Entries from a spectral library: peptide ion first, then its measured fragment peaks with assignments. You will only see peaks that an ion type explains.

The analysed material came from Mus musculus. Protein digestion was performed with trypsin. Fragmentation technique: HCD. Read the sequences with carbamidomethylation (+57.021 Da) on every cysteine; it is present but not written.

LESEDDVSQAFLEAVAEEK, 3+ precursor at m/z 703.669
101.072 15 Q immonium
102.056 12 E immonium
120.081 100 F immonium
129.103 27 y1-H2O
130.087 15 y1-NH3
143.118 8 internal AV-CO
147.113 26 y1
171.113 9 internal AV
173.092 6 internal EA-CO
189.087 5 internal ES-CO
198.088 6 internal SQ-H2O
199.072 5 internal ES-H2O
200.103 4 internal QA
201.087 16 internal EA
215.139 39 a2
216.098 16 internal SQ
217.082 12 internal ES
233.165 15 internal FL-CO
243.134 35 b2
258.145 22 y2-H2O
261.160 6 internal FL
276.156 22 y2
282.145 4 internal EAV-H2O
287.135 6 internal SQA
300.156 6 internal EAV
314.171 10 internal LEA
330.130 10 internal DDV
332.110 5 internal SED
371.192 6 internal EAVA
387.188 16 y3-H2O
390.203 5 internal FLE
405.198 8 y3
447.136 16 internal SEDD
461.239 7 internal AFLE
476.236 31 y4
575.304 15 y5
646.342 27 y6
671.253 7 b6-H2O
689.263 17 b6
757.373 6 y7-H2O
770.321 5 b7-H2O
775.384 34 y7
788.331 8 b7
888.468 23 y8
1035.539 18 y9
1074.458 5 b10
1106.572 7 y10
Assignment confidence: confident, 99%

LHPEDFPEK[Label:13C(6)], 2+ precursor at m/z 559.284
102.055 10 E immonium
110.072 63 H immonium
120.081 9 F immonium
135.122 16 y1-H2O
136.106 13 y1-NH3
153.133 25 y1
199.108 13 internal PE-CO
223.155 46 a2
227.102 26 internal PE
251.150 100 b2
264.166 4 y2-H2O
282.176 3 y2
342.129 32 internal PED
379.229 66 y3
434.213 3 y7^2
489.199 4 internal PEDF
526.296 25 y4
641.323 5 y5
867.421 43 y7
Assignment confidence: confident, 99%